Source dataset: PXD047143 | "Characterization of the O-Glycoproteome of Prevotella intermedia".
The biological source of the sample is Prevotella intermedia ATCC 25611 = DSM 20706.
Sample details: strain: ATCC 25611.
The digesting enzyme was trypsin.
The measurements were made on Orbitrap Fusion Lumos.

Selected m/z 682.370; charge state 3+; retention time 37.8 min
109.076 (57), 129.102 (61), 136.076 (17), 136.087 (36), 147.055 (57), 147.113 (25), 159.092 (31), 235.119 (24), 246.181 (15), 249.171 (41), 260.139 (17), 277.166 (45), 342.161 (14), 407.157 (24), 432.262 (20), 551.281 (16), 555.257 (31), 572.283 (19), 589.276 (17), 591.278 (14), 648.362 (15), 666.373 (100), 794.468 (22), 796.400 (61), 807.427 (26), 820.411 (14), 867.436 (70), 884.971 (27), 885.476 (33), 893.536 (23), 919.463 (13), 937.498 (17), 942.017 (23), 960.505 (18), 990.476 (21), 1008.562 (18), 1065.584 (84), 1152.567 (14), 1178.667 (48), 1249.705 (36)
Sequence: [Delta:H(2)C(2)]-HIYDQLALGDVKPHWVK (prob. 60%)
Measured neutral mass: 2044.088 Da
Explained peaks:
147.113,y1
246.181,y2
432.262,y3
666.373,y5
794.468,y6
893.536,y7
1008.562,y8
1065.584,y9
1178.667,y10
1249.705,y11
884.971,y15 2+
277.166,b2
555.257,b4
342.161,b5 2+
796.400,b6
867.436,b7
1152.567,b10
807.427,b14 2+
129.102,y1-H2O
136.087,a1
249.171,a2
235.119,int(PH)
407.157,int(YDQ)
136.076,immonium Y
159.092,immonium W
885.476,y15 2+ M+1